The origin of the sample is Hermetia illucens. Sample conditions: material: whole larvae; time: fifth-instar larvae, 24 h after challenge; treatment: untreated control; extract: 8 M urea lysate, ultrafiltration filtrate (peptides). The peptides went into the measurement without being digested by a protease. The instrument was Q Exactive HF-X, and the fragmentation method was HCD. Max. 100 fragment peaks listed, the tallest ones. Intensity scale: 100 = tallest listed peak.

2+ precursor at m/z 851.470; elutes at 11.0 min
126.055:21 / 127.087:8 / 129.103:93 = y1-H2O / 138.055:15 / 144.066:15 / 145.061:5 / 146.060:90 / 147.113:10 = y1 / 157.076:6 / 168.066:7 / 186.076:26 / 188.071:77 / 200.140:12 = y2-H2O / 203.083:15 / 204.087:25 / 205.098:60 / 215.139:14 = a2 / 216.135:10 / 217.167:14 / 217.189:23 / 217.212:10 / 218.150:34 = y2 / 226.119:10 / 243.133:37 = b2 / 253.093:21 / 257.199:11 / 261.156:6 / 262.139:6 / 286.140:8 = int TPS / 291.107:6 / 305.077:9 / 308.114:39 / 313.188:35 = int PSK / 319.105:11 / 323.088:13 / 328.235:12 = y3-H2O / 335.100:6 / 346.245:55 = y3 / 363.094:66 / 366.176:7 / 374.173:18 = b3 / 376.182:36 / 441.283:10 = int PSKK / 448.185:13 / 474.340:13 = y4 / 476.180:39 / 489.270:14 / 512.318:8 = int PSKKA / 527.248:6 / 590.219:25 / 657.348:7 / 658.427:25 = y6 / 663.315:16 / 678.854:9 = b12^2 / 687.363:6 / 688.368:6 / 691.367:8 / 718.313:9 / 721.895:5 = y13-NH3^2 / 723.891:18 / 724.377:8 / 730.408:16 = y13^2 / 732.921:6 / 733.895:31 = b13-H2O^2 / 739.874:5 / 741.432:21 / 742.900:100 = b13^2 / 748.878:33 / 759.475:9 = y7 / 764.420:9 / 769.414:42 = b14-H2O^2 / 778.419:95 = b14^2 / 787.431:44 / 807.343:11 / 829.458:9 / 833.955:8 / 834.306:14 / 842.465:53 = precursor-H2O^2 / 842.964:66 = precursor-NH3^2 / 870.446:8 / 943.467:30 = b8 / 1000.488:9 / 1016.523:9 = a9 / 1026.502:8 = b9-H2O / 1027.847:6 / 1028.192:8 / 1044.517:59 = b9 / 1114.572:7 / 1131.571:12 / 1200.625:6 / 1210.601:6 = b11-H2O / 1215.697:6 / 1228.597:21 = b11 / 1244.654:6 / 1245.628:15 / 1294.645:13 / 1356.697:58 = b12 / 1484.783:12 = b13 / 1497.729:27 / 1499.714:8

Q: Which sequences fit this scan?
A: LEMIGRNETPSKKAK (confidence 99%)

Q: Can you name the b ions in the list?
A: b2, b3, b8, b9, b11, b12, b13 and b14.

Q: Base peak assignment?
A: The ion observed at m/z 742.900 is b13^2. It represents the first 13 residues (LEMIGRNETPSKK), charge 2+.